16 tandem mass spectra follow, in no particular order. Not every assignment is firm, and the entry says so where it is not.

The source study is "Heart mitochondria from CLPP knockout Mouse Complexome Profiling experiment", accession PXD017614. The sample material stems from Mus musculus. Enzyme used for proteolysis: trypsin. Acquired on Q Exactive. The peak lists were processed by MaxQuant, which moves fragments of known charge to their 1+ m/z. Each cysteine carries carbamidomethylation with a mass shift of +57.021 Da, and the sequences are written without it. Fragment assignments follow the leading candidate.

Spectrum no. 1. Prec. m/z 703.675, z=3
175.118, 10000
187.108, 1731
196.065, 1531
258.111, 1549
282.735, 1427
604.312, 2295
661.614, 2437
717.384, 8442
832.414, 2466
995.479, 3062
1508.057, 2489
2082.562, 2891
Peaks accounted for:
* 175.12 = y1
* 604.31 = y5
* 717.38 = y6
* 832.41 = y7
* 995.48 = y8
Possible sequences:
* GTGGVDTAAVADVYDISNIDR: strong
PTMs: none; Calculated mass: 2108.0022 Da; Protein match: Creatine kinase S-type, mitochondrial (Ckmt2, Q6P8J7); Location: 355-375; Precursor neutral mass: 2108.003 Da; Stretches of unproven order: G1-V13, S17-D20

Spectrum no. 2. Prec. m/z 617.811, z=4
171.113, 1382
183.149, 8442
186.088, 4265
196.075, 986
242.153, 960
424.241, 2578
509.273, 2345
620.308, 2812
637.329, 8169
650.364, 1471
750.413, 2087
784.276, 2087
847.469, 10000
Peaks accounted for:
* 424.24 = y7²⁺
* 750.41 = y6
* 847.47 = y7
Possible sequences:
* [Acetyl]-M[Oxidation]ADIQTERAYQKQPTIFQNK: weak
Precursor neutral mass: 2467.215 Da

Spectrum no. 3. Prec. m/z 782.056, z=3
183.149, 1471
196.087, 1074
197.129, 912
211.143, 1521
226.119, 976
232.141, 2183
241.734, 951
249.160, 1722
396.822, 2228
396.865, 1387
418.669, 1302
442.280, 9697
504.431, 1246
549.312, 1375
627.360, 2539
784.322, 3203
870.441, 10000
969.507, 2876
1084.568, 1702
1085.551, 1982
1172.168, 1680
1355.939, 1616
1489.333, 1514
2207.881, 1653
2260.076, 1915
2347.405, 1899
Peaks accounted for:
* 183.15 = internal PL-CO
* 211.14 = internal PL
* 226.12 = internal QP
* 232.14 = y2
* 442.28 = y4
* 627.36 = y6
* 870.44 = y9
* 969.51 = y10
Possible sequences:
* GANSSSGNPLVYLDVGADGQPLGR: weak
Precursor neutral mass: 2343.146 Da

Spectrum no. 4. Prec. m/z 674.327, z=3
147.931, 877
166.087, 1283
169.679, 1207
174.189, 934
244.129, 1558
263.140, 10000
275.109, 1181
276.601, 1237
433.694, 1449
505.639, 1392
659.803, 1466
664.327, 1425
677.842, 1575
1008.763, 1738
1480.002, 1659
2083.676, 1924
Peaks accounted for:
* 166.09 = y1
* 244.13 = b2
* 263.14 = y2
* 664.33 = b6
* 677.84 = b11-NH3²⁺
Possible sequences:
* KDFSSVFQYLREEEPF: strong
PTMs: none; Calculated mass: 2019.9578 Da; Protein match: 3-hydroxyisobutyrate dehydrogenase, mitochondrial (Hibadh, Q99L13); Location: 320-335; Precursor neutral mass: 2019.959 Da; Stretches of unproven order: K1-D2, F3-V6, F7-E14

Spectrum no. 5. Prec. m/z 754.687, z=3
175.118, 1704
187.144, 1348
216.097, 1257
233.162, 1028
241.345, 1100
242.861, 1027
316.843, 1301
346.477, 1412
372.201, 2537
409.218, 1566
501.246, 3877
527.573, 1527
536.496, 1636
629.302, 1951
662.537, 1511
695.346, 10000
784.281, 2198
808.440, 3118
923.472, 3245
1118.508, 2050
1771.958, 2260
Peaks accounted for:
* 175.12 = y1
* 216.10 = internal SQ
* 372.20 = b3
* 409.22 = y3
* 501.25 = b4
* 629.30 = b5
* 695.35 = y6
* 808.44 = y7
* 923.47 = y8
Possible sequences:
* RSQEQM[Oxidation]DSFTLDINTAYAR: strong
PTMs: oxidation on M6; Calculated mass: 2261.0383 Da; Protein match: MICOS complex subunit Mic60 (Immt, Q8CAQ8); Location: 526-544; Precursor neutral mass: 2261.039 Da; Stretches of unproven order: R1-Q3, M6-L11, N14-A16, Y17-A18

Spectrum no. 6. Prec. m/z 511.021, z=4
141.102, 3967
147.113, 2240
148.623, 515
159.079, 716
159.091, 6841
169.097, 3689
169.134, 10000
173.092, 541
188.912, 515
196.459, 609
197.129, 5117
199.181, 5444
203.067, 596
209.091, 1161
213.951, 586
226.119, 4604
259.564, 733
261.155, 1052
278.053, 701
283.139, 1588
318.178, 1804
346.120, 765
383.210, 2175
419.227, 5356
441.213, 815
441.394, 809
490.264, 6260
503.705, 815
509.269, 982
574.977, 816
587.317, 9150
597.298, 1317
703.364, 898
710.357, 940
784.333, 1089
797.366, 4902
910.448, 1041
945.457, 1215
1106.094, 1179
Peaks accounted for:
* 147.11 = y1
* 159.09 = imm W
* 261.16 = y2
* 318.18 = y3
* 383.21 = internal PVW
* 419.23 = y4
* 441.21 = internal PATGN
* 490.26 = y5
* 587.32 = y6
Possible sequences:
* AKPVWYAGRDPAAAPATGNK: strong
PTMs: none; Calculated mass: 2040.0541 Da; Protein match: 2-oxoglutarate dehydrogenase complex component E1 (Ogdh, Q60597); Location: 980-999; Precursor neutral mass: 2040.055 Da; Stretches of unproven order: A1-A14

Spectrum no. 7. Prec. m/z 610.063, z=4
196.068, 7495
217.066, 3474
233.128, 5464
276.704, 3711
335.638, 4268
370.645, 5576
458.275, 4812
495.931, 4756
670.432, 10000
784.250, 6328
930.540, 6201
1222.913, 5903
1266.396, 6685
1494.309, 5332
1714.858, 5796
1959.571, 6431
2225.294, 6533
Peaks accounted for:
* 458.28 = y4
* 670.43 = y6
* 930.54 = y8
Possible sequences:
* M[Oxidation]NLGVGAYRDDNGKPYVLPSVR: weak
Precursor neutral mass: 2436.223 Da

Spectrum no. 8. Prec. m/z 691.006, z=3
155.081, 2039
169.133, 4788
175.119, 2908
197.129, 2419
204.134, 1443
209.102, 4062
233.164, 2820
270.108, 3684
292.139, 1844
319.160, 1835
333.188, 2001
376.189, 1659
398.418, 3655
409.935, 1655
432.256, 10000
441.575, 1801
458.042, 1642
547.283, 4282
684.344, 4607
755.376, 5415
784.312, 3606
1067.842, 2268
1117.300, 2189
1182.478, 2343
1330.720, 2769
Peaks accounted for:
* 155.08 = b2-H2O
* 175.12 = y1
* 209.10 = internal AH
* 270.11 = b3-H2O
* 333.19 = y3
* 432.26 = y4
* 547.28 = y5
* 684.34 = y6
* 755.38 = y7
Possible sequences:
* ATDVM[Oxidation]AHVAGFTVAHDVSAR: strong
PTMs: oxidation on M5; Calculated mass: 2069.9953 Da; Protein match: Oxaloacetate tautomerase Fahd2a, mitochondrial (Fahd2a, Q3TC72); Location: 175-194; Precursor neutral mass: 2069.996 Da; Stretches of unproven order: A1-V13, S18-A19

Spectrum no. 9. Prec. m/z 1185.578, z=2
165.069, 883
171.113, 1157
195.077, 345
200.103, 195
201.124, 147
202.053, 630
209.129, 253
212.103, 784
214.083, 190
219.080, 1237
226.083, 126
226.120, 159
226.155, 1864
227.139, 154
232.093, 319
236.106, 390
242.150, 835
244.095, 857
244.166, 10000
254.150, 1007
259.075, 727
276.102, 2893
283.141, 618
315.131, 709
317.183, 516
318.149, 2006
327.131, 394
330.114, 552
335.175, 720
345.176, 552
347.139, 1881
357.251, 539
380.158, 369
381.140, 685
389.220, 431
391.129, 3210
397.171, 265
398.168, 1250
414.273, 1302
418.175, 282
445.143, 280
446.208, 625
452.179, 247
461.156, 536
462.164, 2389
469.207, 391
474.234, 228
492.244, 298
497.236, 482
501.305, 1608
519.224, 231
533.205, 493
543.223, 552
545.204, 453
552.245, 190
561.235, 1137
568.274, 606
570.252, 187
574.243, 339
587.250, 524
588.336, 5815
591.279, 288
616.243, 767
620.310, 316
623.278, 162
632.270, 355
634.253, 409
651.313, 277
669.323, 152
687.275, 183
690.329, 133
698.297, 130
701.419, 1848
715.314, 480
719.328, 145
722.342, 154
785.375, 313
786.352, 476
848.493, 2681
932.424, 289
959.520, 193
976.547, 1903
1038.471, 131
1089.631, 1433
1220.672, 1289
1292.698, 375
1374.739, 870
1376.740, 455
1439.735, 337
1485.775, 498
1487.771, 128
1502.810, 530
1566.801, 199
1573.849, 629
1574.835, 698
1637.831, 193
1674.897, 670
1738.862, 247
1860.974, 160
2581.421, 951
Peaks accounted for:
* 171.11 = b2
* 200.10 = internal AQ
* 201.12 = internal IS
* 214.08 = internal SSG-H2O
* 219.08 = internal AM[Oxidation]
* 226.16 = y2-H2O
* 227.14 = y2-NH3
* 232.09 = internal SSG
* 242.15 = internal LQ
* 244.10 = internal QD
* 244.17 = y2
* 254.15 = b3-CH4SO
* 276.10 = internal M[Oxidation]Q
* 315.13 = internal QDA
* 318.15 = b3
* 345.18 = internal ISSG
* 347.14 = internal AM[Oxidation]Q
* 357.25 = y3
* 389.22 = internal LQF
* 391.13 = internal M[Oxidation]QD
* 414.27 = y4
* 418.18 = internal AQM[Oxidation]A
* 446.21 = b4
* 462.16 = internal AM[Oxidation]QD
* 497.24 = b5-CH4SO
* 501.31 = y5
* 543.22 = b5-H2O
* 561.24 = b5
* 568.27 = b6-CH4SO
* 588.34 = y6
* 632.27 = b6
* 669.32 = b7-CH4SO
* 701.42 = y7
* 715.31 = b7-H2O
* 786.35 = b8-H2O
* 848.49 = y8
* 932.42 = b9
* 959.52 = y9-NH3
* 976.55 = y9
* 1089.63 = y10
* 1220.67 = y11
* 1374.74 = y13-CH4SO
* 1502.81 = y14-CH4SO
* 1566.80 = y14
* 1573.85 = y15-CH4SO
* 1637.83 = y15
* 1674.90 = y16-CH4SO
Possible sequences:
* VAM[Oxidation]QDATAQM[Oxidation]AMLQFISSGLPK: very strong
PTMs: oxidation on M3 and oxidation on M10; Calculated mass: 2369.1429 Da; Protein match: Aconitate hydratase, mitochondrial (Aco2, Q99KI0); Location: 96-117; Precursor neutral mass: 2369.141 Da; Stretches of unproven order: V1-A2, M10-A11, P21-K22

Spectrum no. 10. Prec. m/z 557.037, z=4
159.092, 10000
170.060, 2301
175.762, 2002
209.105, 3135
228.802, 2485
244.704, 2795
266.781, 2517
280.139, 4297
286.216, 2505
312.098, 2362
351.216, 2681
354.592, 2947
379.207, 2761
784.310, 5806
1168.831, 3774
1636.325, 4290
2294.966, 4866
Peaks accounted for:
* 159.09 = imm W
* 209.11 = b2
* 280.14 = b3
* 351.22 = a4
* 379.21 = b4
Possible sequences:
* AHAVAQVDAWQQLQTFFHK: weak
Precursor neutral mass: 2224.119 Da

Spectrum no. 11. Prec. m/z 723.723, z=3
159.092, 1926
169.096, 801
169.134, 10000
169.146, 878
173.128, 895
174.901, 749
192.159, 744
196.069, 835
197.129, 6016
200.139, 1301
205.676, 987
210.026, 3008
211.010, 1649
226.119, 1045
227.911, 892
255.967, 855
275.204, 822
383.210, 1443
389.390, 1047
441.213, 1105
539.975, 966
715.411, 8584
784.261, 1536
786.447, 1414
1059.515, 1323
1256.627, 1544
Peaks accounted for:
* 159.09 = imm W
* 200.14 = b2
* 275.20 = y2
* 383.21 = internal PVW
* 715.41 = y7
* 786.45 = y8
Possible sequences:
* AKPVWYAGRDPAAAPATGNKK: weak
Precursor neutral mass: 2168.147 Da

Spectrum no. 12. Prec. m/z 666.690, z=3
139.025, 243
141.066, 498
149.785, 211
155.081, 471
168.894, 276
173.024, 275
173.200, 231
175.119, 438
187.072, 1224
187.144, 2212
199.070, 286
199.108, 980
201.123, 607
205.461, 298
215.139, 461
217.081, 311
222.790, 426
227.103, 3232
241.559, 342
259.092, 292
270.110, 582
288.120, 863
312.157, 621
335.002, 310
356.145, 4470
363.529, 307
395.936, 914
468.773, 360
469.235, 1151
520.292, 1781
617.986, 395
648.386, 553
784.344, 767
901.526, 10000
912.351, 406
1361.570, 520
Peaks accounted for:
* 155.08 = internal PG
* 175.12 = y1
* 187.07 = b2
* 187.14 = internal TL-CO
* 199.07 = internal DT-H2O
* 199.11 = internal PE-CO
* 215.14 = internal TL
* 217.08 = internal DT
* 227.10 = internal PE
* 259.09 = internal EE
* 270.11 = b3-H2O
* 288.12 = b3
* 356.15 = internal PEE
* 520.29 = y4
* 648.39 = y5
* 901.53 = y8
Possible sequences:
* ADTLDLPEELPGVKPFTR: strong
PTMs: none; Calculated mass: 1997.0470 Da; Protein match: Methylmalonyl-CoA mutase, mitochondrial (Mmut, P16332); Location: 74-91; Precursor neutral mass: 1997.048 Da; Stretches of unproven order: A1-D2, L4-L10, P11-V13, P15-T17

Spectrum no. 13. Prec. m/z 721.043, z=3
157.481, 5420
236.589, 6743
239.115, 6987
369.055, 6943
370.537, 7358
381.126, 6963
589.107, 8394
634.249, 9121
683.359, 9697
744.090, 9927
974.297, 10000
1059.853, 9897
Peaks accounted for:
* 239.12 = b2
* 683.36 = b6
Possible sequences:
* HTVTMIPGDGIGPELM[Oxidation]LHVK: weak
Precursor neutral mass: 2160.107 Da

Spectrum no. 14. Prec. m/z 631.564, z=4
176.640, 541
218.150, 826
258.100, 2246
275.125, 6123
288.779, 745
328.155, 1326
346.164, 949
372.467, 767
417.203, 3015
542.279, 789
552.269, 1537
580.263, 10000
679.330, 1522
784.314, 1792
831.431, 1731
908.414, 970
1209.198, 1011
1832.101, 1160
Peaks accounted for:
* 218.15 = y2
* 275.13 = b2
* 328.16 = b3-H2O
* 346.16 = b3
* 417.20 = b4
* 552.27 = a5
* 580.26 = b5
* 679.33 = b6
* 831.43 = y7
Possible sequences:
* HHAAYVNNLNATEEKYHEALAK: strong
PTMs: none; Calculated mass: 2522.2302 Da; Protein match: Superoxide dismutase [Mn], mitochondrial (Sod2, P09671); Location: 54-75; Precursor neutral mass: 2522.227 Da; Stretches of unproven order: N7-K15, Y16-L20, A21-K22

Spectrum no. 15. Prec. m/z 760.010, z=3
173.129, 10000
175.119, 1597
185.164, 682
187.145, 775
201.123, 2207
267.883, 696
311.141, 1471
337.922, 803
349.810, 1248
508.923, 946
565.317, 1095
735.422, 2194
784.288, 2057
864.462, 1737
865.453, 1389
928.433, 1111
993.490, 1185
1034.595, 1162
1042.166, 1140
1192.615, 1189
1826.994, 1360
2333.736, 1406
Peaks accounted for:
* 173.13 = a2
* 175.12 = y1
* 201.12 = b2
* 311.14 = internal YF
* 565.32 = y4
* 735.42 = y6
* 864.46 = y7
* 993.49 = y8
Possible sequences:
* SIETMHM[Oxidation]EYFEEAVNYLR: weak
* SIETM[Oxidation]HMEYFEEAVNYLR: weak
Positional isomers that this scan does not fully resolve.
Protein match: Acyl-coenzyme A thioesterase 2, mitochondrial (Acot2, Q9QYR9); Location: 240-257; Precursor neutral mass: 2277.008 Da

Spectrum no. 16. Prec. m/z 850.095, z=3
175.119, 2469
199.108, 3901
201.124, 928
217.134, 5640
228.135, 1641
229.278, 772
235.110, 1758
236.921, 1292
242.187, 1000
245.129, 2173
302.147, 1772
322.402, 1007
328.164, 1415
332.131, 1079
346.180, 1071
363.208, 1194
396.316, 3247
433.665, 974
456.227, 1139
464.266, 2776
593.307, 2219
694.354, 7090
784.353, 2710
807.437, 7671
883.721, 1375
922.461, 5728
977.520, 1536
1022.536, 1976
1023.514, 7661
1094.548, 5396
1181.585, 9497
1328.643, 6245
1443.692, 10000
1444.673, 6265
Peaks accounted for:
* 175.12 = y1
* 199.11 = b2
* 217.13 = internal PF-CO
* 228.14 = internal GGL
* 235.11 = internal AY
* 242.19 = internal LK
* 245.13 = internal PF
* 328.16 = b3-H2O
* 346.18 = b3
* 456.23 = b5-H2O
* 464.27 = y4
* 593.31 = y5
* 694.35 = y6
* 807.44 = y7
* 922.46 = y8
* 977.52 = b10
* 1023.51 = y9
* 1094.55 = y10
* 1181.59 = y11
* 1328.64 = y12
* 1443.69 = y13
Possible sequences:
* TPFGAYGGLLKDFSATDLTEFAAR: very strong
PTMs: none; Calculated mass: 2547.2646 Da; Protein match: 3-ketoacyl-CoA thiolase, mitochondrial (Acaa2, Q8BWT1); Location: 15-38; Precursor neutral mass: 2547.263 Da; Stretches of unproven order: T1-P2, G4-L10, F21-A23